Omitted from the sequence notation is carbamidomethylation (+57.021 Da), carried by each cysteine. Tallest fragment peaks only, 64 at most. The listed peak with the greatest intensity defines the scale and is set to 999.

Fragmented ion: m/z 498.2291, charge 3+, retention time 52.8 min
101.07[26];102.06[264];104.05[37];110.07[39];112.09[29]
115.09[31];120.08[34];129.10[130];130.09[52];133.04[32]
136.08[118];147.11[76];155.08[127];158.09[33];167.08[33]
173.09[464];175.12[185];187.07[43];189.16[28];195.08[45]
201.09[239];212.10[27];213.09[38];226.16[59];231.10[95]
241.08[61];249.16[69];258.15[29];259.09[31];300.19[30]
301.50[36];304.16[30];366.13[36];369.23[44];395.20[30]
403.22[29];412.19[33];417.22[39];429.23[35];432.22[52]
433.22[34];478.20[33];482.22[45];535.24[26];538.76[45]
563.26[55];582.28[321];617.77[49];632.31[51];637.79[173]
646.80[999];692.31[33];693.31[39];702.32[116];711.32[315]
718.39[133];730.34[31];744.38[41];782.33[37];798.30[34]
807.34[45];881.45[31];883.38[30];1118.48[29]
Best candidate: AEESLRDEMQER 0.99
Error: +2.1 ppm; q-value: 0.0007; Protein's organism: Gallus gallus; Stretches of unproven order: none
Fragment ions: y10++ = 646.80 | a2 = 173.09 | y9++ = 582.28 | y11++ = 711.32 | Imm-E = 102.06 | b2 = 201.09 | y1 = 175.12 | y10-H2O++ = 637.79 | y11-H2O++ = 702.32 | int. EE-CO = 231.10 | int. EE-H2O = 241.08 | y4 = 563.26 | y3 = 432.22 | y6 = 807.34 | y8++ = 538.76 | y7++ = 482.22 | Imm-M = 104.05 | y1-NH3 = 158.09 | y5 = 692.31 | int. EE = 259.09 | y2 = 304.16 | Imm-R-NH3 = 112.09 | Imm-Q = 101.07

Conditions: Sample details: organism: Gallus gallus; fraction: high-pH fraction 7. Protease for the digest: trypsin. Fragment spectra were generated by HCD and measured on Q Exactive.